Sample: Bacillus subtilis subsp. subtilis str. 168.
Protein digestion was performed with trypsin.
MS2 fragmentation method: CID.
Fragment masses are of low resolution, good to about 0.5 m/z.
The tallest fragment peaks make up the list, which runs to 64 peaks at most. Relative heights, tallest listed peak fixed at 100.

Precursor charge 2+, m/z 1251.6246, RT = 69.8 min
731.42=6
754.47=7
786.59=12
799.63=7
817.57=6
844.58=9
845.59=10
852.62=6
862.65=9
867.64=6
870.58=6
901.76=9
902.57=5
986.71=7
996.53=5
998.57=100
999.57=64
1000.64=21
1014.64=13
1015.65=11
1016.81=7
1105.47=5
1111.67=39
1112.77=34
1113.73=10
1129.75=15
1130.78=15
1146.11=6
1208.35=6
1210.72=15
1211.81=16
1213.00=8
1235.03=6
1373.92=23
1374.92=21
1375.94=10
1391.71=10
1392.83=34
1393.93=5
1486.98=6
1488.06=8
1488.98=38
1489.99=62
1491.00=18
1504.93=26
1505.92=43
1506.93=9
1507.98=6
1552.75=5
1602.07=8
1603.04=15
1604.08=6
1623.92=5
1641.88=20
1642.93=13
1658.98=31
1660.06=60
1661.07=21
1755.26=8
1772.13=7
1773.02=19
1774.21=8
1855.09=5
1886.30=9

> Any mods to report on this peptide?
No reportable modification.

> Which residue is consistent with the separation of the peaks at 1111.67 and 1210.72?
A gap of 99.05 fits valine (V), residue mass 99.07.

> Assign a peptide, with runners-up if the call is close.
1) FPEDELLGIDYVIPDYTYLVK 0.90

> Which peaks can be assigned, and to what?
y8+ (998.57) | y8+ M+1 (999.57) | y9+ (1111.67) | y12+ (1488.98) | y9+ M+1 (1112.77) | y14+ (1658.98) | b13+ (1504.93) | y11+ (1373.92) | y11+ M+1 (1374.92) | y14-NH3+ (1641.88) | y10+ (1210.72) | b10+ or y19++ (1129.75) | b9+ (1014.64) | y14-NH3+ M+1 (1642.93) | y6+ (786.59) | b9+ M+1 (1015.65) | b12+ (1391.71) | y7+ or b8+ (901.76) | b7+ (844.58) | y15+ (1772.13) | a9+ (986.71) | b6+ (731.42) | b13-H2O+ (1486.98) | b9-H2O+ (996.53)

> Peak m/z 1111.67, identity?
m/z 1111.67 is y9+: the last 9 residues (IPDYTYLVK), charge 1+.

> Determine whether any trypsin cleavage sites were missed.
Missed sites: 0.